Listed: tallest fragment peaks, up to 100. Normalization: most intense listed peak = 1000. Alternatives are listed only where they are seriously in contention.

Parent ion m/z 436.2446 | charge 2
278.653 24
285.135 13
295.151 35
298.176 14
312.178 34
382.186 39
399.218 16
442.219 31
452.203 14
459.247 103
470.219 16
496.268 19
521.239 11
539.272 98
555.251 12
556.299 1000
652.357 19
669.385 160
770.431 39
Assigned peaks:
312.178: y(2)
459.247: y(3)
556.299: y(4)
278.653: y(4)^2+
669.385: y(5)
770.431: y(6)
295.151: y(2)-NH3
442.219: y(3)-NH3
539.272: y(4)-NH3
652.357: y(5)-NH3
298.176: b(3)-H2O
285.135: int(FH)
382.186: int(PFH)
Peptide call: TTIPFHR
Conf.: 99%
Theoretical neutral mass: 870.4712 Da
Bond coverage: 5 of 6
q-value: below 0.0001
Neutral mass: 870.475 Da

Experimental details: Material from Flavobacterium johnsoniae was analysed. The proteins had been digested by trypsin. Spectra from timsTOF Pro.